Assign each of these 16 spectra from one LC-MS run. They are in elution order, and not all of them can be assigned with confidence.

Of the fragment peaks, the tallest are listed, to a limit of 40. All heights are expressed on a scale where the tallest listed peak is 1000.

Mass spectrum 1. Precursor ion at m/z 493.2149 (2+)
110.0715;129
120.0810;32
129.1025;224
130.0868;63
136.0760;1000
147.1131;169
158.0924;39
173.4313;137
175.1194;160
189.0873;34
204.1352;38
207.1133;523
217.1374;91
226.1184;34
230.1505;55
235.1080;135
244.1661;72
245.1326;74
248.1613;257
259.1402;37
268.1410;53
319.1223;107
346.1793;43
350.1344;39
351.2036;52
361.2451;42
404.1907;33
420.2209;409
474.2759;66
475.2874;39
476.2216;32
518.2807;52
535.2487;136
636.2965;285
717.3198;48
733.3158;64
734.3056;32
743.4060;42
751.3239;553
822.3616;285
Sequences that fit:
1) YADTDGSTR | 0.99
Elemental formula: C39H60N12O18; Mass error: +0.4 ppm; Matched intensity: 65%; Backbone bonds with an ion: 6 of 8; Residues whose order the peaks leave open: G6-T8
Fragment ions: immonium Y at 136.0760; y7+ at 751.3239; a2+ at 207.1133; y4+ at 420.2209; y6+ at 636.2965; y8+ at 822.3616; y1+ at 175.1194; y5+ at 535.2487; b2+ at 235.1080; y7-H2O+ at 733.3158; b3+ at 350.1344; y1-NH3+ at 158.0924; y2-NH3+ at 259.1402; internal ST at 189.0873

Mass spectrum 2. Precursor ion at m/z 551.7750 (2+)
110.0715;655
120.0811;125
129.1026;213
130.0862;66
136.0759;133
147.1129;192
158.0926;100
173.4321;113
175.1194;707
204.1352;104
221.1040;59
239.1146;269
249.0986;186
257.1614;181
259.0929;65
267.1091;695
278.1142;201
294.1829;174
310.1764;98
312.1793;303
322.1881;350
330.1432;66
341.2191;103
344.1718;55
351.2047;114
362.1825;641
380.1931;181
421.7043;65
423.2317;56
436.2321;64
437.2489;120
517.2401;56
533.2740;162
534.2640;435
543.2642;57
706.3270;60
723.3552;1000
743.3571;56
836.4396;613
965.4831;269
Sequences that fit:
1) HELPNAEHR | 0.99
Elemental formula: C46H71N17O15; Mass error: +3.5 ppm; Matched intensity: 63%; Backbone bonds with an ion: 5 of 8; Residues whose order the peaks leave open: P4-E7
Fragment ions: y6+ at 723.3552; y1+ at 175.1194; b2+ at 267.1091; immonium H at 110.0715; y6++ at 362.1825; y7+ at 836.4396; y2+ at 312.1793; a2+ at 239.1146; y8+ at 965.4831; b2-H2O+ at 249.0986; b3+ at 380.1931; y1-NH3+ at 158.0926; y6-NH3+ at 706.3270; precursor-NH3++ at 543.2642

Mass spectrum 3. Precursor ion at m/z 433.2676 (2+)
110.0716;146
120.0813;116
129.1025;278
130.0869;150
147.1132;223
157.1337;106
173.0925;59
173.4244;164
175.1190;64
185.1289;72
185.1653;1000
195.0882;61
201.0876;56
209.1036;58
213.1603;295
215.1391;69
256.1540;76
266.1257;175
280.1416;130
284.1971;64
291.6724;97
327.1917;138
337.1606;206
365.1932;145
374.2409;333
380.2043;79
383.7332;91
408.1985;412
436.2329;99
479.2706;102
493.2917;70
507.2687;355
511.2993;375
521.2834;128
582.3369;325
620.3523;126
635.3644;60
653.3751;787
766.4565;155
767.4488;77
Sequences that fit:
1) VLAAHGAVK | 0.99
Elemental formula: C39H68N12O10; Mass error: +2.9 ppm; Matched intensity: 75%; Backbone bonds with an ion: 7 of 8; Residues whose order the peaks leave open: G6-A7
Fragment ions: a2+ at 185.1653; y7+ at 653.3751; y5+ at 511.2993; y4+ at 374.2409; y6+ at 582.3369; b2+ at 213.1603; y1-H2O+ at 129.1025; y1+ at 147.1132; internal AAHG at 337.1606; internal AHG at 266.1257; y8+ at 766.4565; y1-NH3+ at 130.0869; immonium H at 110.0716; internal HGAV at 365.1932; y7++ at 327.1917; internal AAH at 280.1416; b7+ at 620.3523; internal LA-CO at 157.1337; y6++ at 291.6724; y8++ at 383.7332; y5++ at 256.1540; internal LA at 185.1289; b3+ at 284.1971; internal HG at 195.0882; internal AH at 209.1036

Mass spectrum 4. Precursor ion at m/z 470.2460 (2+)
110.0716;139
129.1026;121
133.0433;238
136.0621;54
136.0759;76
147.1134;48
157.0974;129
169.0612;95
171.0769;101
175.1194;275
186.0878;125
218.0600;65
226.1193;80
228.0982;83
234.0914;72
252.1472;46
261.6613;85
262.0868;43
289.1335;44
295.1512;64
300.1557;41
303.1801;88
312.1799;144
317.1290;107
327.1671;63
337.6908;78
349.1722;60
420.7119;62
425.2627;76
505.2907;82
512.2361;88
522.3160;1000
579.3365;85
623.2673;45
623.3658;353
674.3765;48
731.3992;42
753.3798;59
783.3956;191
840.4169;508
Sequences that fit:
1) VGC(+57.02)TPLHR | 0.99
Elemental formula: C39H66N14O11S; Mass error: +1.9 ppm; Matched intensity: 75%; Backbone bonds with an ion: 7 of 7; Protein match: Putative ankyrin (At2g03430, Q9ZQ79); Taxon: Arabidopsis thaliana; Residues whose order the peaks leave open: none
Fragment ions: y4+ at 522.3160; y7+ at 840.4169; y5+ at 623.3658; y1+ at 175.1194; immonium C(cam) at 133.0433; y6+ at 783.3956; y2+ at 312.1799; immonium H at 110.0716; b2+ at 157.0974; a2+ at 129.1026; b3+ at 317.1290; y5-H2O++ at 303.1801; y4++ at 261.6613; y4-NH3+ at 505.2907; y3+ at 425.2627; internal C(+57.02)T-CO at 234.0914; internal GC(+57.02) at 218.0600; y2-NH3+ at 295.1512; y7++ at 420.7119; a3+ at 289.1335; internal C(+57.02)T at 262.0868

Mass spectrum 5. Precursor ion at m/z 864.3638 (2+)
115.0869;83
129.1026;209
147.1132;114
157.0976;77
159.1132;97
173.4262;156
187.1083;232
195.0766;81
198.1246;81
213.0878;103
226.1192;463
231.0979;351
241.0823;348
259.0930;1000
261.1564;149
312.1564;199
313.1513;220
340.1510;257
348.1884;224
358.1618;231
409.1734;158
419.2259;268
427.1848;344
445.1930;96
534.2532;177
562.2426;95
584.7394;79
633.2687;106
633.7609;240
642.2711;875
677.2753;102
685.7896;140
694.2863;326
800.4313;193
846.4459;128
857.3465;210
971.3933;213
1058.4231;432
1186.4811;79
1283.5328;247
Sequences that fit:
1) EEVSPQSNYC(+57.02)DASNK | 0.99
Elemental formula: C69H106N20O30S; Mass error: +1.5 ppm; Matched intensity: 86%; Backbone bonds with an ion: 13 of 14; Residues whose order the peaks leave open: none
Fragment ions: b2+ at 259.0930; y11++ at 642.2711; internal PQ at 226.1192; y9+ at 1058.4231; a2+ at 231.0979; b2-H2O+ at 241.0823; b4-H2O+ at 427.1848; y6+ at 694.2863; y4+ at 419.2259; b3-H2O+ at 340.1510; y11+ at 1283.5328; y11-NH3++ at 633.7609; internal VS at 187.1083; b3+ at 358.1618; y3+ at 348.1884; internal SPQ at 313.1513; y8+ at 971.3933; y7+ at 857.3465; y1-H2O+ at 129.1026; y5+ at 534.2532; y2+ at 261.1564; y12++ at 685.7896; y1+ at 147.1132; y11-H2O++ at 633.2687; y12-NH3++ at 677.2753; internal VS-CO at 159.1132; b4+ at 445.1930; internal PQ-CO at 198.1246; y10+ at 1186.4811; y10-H2O++ at 584.7394

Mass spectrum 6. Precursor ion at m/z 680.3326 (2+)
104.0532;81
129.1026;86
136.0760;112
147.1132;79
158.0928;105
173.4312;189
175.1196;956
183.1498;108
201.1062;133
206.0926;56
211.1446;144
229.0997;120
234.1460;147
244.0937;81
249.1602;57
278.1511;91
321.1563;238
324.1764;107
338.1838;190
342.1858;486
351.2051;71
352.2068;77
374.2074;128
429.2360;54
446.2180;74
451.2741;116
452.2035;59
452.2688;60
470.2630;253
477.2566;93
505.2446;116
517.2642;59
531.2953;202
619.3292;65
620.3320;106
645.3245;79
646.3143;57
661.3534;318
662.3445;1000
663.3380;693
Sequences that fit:
1) ENLYSHVAPDSK | 0.90
Elemental formula: C59H90N16O21; Mass error: +2.9 ppm; Matched intensity: 8%; Backbone bonds with an ion: 4 of 11; Protein match: Shewanella-like protein phosphatase 2 (SLP2, Q944L7); Taxon: Arabidopsis thaliana; Residues whose order the peaks leave open: E1-N2, L3-V7, A8-D10
Fragment ions: y2+ at 234.1460; immonium Y at 136.0760; y1-H2O+ at 129.1026; b2+ at 244.0937; y1+ at 147.1132; y5+ at 517.2642

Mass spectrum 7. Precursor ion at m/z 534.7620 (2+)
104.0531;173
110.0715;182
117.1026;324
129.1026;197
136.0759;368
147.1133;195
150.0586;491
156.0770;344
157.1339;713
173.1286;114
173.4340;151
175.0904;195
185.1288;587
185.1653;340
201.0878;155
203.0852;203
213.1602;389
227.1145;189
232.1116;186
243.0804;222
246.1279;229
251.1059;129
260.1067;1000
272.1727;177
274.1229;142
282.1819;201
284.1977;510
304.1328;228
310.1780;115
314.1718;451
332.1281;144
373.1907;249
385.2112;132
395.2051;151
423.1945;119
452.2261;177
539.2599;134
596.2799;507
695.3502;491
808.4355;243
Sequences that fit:
1) MGTVNTNFGK | 0.60
Fragment ions: y1-H2O+ at 129.1026; y1+ at 147.1133; immonium M at 104.0531

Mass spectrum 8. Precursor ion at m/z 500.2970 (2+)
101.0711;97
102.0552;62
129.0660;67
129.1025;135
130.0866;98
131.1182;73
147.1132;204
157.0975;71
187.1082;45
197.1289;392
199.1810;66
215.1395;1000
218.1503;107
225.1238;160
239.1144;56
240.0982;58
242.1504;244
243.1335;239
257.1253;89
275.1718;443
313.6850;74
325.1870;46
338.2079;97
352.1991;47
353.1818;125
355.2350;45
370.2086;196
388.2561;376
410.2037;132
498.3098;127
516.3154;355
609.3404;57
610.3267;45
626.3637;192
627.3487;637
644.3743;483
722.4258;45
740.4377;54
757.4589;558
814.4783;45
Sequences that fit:
1) ELLQQLGAK | 0.99
Elemental formula: C44H78N12O14; Mass error: +3.4 ppm; Matched intensity: 77%; Backbone bonds with an ion: 7 of 8; Protein match: Glutaredoxin-C2 (GRXC2, Q9FNE2); Taxon: Arabidopsis thaliana; Residues whose order the peaks leave open: E1-L2
Fragment ions: a2+ at 215.1395; y6-NH3+ at 627.3487; y7+ at 757.4589; y6+ at 644.3743; y3+ at 275.1718; y4+ at 388.2561; y5+ at 516.3154; internal LQ at 242.1504; b2+ at 243.1335; y1+ at 147.1132; internal LQQ at 370.2086; b2-H2O+ at 225.1238; y1-H2O+ at 129.1025; y2+ at 218.1503; y1-NH3+ at 130.0866; b3-H2O+ at 338.2079; immonium Q at 101.0711; internal QQ at 257.1253; internal GA at 129.0660; a1+ at 102.0552; y7-NH3+ at 740.4377; internal LLQ at 355.2350

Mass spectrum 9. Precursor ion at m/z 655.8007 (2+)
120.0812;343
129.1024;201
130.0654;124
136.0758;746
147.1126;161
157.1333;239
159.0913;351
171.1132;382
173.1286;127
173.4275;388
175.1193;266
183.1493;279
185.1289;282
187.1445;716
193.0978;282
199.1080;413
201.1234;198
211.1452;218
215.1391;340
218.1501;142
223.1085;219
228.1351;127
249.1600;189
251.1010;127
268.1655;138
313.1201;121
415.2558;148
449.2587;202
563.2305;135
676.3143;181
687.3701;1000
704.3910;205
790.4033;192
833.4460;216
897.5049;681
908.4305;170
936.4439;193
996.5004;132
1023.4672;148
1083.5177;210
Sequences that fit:
1) WTSPYLDDDAK | 0.99
Elemental formula: C59H83N13O21; Mass error: +3.2 ppm; Matched intensity: 21%; Backbone bonds with an ion: 5 of 10; Protein match: Methylthioribose kinase (MTK, Q9C6D2); Taxon: Arabidopsis thaliana; Residues whose order the peaks leave open: W1-T2, S3-Y5
Fragment ions: immonium Y at 136.0758; immonium W at 159.0913; y1-H2O+ at 129.1024; y2-NH3+ at 201.1234; y6+ at 676.3143; y1+ at 147.1126; y9+ at 1023.4672; y2+ at 218.1501; y5+ at 563.2305

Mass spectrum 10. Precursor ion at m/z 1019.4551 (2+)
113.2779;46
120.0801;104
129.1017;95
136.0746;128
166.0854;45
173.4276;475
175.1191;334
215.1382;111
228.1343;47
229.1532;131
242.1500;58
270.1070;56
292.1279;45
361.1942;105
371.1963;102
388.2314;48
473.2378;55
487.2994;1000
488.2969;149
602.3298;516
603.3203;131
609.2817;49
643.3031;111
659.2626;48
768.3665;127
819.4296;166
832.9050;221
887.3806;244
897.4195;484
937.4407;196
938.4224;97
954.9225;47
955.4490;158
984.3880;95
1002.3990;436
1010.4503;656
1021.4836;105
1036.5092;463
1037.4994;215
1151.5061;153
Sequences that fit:
1) EDEERLDDVGYDDVGGVR | 0.99
Elemental formula: C83H128N24O36; Mass error: +1.6 ppm; Matched intensity: 64%; Backbone bonds with an ion: 12 of 17; Residues whose order the peaks leave open: L6-D7, G10-D12, G15-V17
Fragment ions: y5+ at 487.2994; precursor-H2O++ at 1010.4503; y6+ at 602.3298; y16++ at 897.4195; y10+ at 1036.5092; b8+ at 1002.3990; y1+ at 175.1191; b7+ at 887.3806; y15++ at 832.9050; y9+ at 937.4407; immonium Y at 136.0746; y14++ at 768.3665; b8-H2O+ at 984.3880; y4+ at 388.2314; b5+ at 659.2626; y17++ at 954.9225

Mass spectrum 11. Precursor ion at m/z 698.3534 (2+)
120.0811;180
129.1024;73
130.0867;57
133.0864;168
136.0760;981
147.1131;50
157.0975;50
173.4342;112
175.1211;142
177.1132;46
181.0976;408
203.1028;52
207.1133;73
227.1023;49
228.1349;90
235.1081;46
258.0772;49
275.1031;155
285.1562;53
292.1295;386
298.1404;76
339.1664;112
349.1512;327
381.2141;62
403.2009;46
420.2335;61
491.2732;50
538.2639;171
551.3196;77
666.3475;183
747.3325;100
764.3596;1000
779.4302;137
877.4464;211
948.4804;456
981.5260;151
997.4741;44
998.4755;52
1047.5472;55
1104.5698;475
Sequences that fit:
1) YQGVAIPEAYER | 0.99
Elemental formula: C63H94N16O20; Mass error: +6.6 ppm; Matched intensity: 70%; Backbone bonds with an ion: 7 of 11; Residues whose order the peaks leave open: Y1-Q2, P7-E8, A9-E11
Fragment ions: y6+ at 764.3596; immonium Y at 136.0760; y10+ at 1104.5698; y8+ at 948.4804; b2+ at 292.1295; b3+ at 349.1512; y7+ at 877.4464; y4+ at 538.2639; b2-NH3+ at 275.1031; y1+ at 175.1211; y6-NH3+ at 747.3325; internal GVA at 228.1349; internal PEA at 298.1404; internal AY-CO at 207.1133; internal GV-CO at 129.1024; y9+ at 1047.5472; internal QGV at 285.1562; internal GV at 157.0975; internal PE at 227.1023; internal AY at 235.1081

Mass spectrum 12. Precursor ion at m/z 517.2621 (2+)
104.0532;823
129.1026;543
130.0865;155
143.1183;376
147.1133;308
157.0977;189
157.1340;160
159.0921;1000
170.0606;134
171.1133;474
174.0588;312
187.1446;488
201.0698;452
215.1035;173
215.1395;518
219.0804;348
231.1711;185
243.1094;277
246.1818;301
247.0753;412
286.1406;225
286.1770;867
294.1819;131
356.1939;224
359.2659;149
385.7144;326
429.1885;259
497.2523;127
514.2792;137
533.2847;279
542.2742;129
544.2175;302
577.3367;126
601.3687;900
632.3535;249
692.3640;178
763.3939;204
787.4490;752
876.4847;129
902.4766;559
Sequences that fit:
1) MDWGNAIVK | 0.99
Elemental formula: C46H72N12O13S; Mass error: +3.3 ppm; Matched intensity: 53%; Backbone bonds with an ion: 6 of 8; Residues whose order the peaks leave open: G4-A6
Fragment ions: immonium W at 159.0921; y6+ at 601.3687; immonium M at 104.0532; y7+ at 787.4490; y8+ at 902.4766; y1-H2O+ at 129.1026; b2+ at 247.0753; a2+ at 219.0804; y7-NH3++ at 385.7144; y1+ at 147.1133; y2+ at 246.1818; internal GNA at 243.1094; internal WGNA at 429.1885; internal GNAI at 356.1939; y1-NH3+ at 130.0865; y3+ at 359.2659

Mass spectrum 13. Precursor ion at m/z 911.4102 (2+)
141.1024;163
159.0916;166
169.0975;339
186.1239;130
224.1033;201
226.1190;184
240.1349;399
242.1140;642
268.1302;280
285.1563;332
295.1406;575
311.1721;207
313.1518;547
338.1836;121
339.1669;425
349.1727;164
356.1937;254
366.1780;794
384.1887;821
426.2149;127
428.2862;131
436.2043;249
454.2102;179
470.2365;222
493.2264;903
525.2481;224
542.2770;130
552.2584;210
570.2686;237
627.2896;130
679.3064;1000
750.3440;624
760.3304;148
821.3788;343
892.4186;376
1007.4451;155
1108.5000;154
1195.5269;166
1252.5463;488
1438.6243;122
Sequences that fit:
1) SGPAAWGSTDAAAWGSSDK | 0.99
Elemental formula: C78H112N22O29; Mass error: +5.1 ppm; Matched intensity: 84%; Backbone bonds with an ion: 14 of 18; Residues whose order the peaks leave open: S1-P3, S17-K19
Fragment ions: y6+ at 679.3064; y5+ at 493.2264; b5+ at 384.1887; b5-H2O+ at 366.1780; b3+ at 242.1140; y7+ at 750.3440; b4-H2O+ at 295.1406; b4+ at 313.1518; y13+ at 1252.5463; internal PAA at 240.1349; y9+ at 892.4186; y8+ at 821.3788; internal PA at 169.0975; a4+ at 285.1563; a5+ at 356.1937; y4+ at 436.2043; b6+ at 570.2686; b6-H2O+ at 552.2584; b3-H2O+ at 224.1033; internal GPA at 226.1190; immonium W at 159.0916; y12+ at 1195.5269; y3+ at 349.1727; internal PA-CO at 141.1024; y10+ at 1007.4451; y11+ at 1108.5000; b7+ at 627.2896; a6+ at 542.2770; internal PAAW at 426.2149; y14+ at 1438.6243

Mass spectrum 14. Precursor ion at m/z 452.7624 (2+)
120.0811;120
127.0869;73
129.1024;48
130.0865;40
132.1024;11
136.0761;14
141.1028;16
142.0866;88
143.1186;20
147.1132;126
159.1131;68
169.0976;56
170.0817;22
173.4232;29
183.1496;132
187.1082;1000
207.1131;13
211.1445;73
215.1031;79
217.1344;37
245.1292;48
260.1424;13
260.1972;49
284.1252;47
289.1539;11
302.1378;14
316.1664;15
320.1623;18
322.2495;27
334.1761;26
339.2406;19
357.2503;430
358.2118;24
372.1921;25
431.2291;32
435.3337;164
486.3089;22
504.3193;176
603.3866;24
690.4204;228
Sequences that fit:
1) DVSVFPIK | 0.99
Elemental formula: C43H69N9O12; Mass error: +4.1 ppm; Matched intensity: 81%; Backbone bonds with an ion: 6 of 7; Residues whose order the peaks leave open: D1-V2
Fragment ions: a2+ at 187.1082; y3+ at 357.2503; y6+ at 690.4204; y4+ at 504.3193; internal PI-CO at 183.1496; y1+ at 147.1132; immonium F at 120.0811; b2+ at 215.1031; internal PI at 211.1445; y2+ at 260.1972; internal FP at 245.1292; y1-H2O+ at 129.1024; b3-H2O+ at 284.1252; y1-NH3+ at 130.0865; internal FP-CO at 217.1344; internal SVFP at 431.2291; internal SVF at 334.1761; y5+ at 603.3866; internal FPI at 358.2118; y4-H2O+ at 486.3089; y3-H2O+ at 339.2406; internal SVF-H2O at 316.1664; b3+ at 302.1378

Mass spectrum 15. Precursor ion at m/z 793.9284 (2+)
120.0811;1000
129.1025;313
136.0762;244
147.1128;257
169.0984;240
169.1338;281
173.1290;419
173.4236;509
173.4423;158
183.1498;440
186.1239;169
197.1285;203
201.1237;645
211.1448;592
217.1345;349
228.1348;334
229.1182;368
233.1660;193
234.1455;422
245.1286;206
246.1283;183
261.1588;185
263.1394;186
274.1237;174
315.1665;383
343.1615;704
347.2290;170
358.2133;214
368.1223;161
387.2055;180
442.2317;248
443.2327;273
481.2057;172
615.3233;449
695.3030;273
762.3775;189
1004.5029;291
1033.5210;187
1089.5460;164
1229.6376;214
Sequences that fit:
1) LPFPVNSNEEIISK | 0.90
Elemental formula: C72H115N17O23; Mass error: +4.5 ppm; Matched intensity: 34%; Backbone bonds with an ion: 6 of 13; Protein match: L-cysteine desulfhydrase (LCD, Q9M1R1); Taxon: Arabidopsis thaliana; Residues whose order the peaks leave open: L1-P2, P4-V5, N6-I11
Fragment ions: immonium F at 120.0811; b2+ at 211.1448; y11++ at 615.3233; a2+ at 183.1498; y2+ at 234.1455; y1-H2O+ at 129.1025; y1+ at 147.1128; b3+ at 358.2133; y11+ at 1229.6376; y9+ at 1033.5210; y3+ at 347.2290

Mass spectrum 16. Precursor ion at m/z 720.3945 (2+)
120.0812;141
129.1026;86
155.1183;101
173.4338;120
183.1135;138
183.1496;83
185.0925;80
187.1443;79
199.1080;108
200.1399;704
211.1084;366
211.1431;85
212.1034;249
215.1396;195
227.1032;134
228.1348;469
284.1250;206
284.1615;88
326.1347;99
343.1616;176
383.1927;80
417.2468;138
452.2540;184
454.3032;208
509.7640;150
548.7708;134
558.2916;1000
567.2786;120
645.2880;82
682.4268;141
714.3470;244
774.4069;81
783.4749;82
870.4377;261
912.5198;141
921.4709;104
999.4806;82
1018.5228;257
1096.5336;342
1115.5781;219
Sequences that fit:
1) SPMELISEVPPIK | 0.90
Elemental formula: C65H110N14O20S; Mass error: +0.2 ppm; Matched intensity: 7%; Backbone bonds with an ion: 3 of 12; Protein match: NADH dehydrogenase [ubiquinone] iron-sulfur protein 6, mitochondrial (At3g03070, Q9M9M6); Taxon: Arabidopsis thaliana; Residues whose order the peaks leave open: S1-P2, M3-S7, E8-V9, P10-K13
Fragment ions: y4+ at 454.3032; y6+ at 682.4268; y1-H2O+ at 129.1026; b2+ at 185.0925

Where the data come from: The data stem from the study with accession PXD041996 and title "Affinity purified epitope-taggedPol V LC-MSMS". Sample origin: Arabidopsis thaliana. The digesting enzyme was trypsin. Acquisition details: instrument Q Exactive, fragmentation HCD.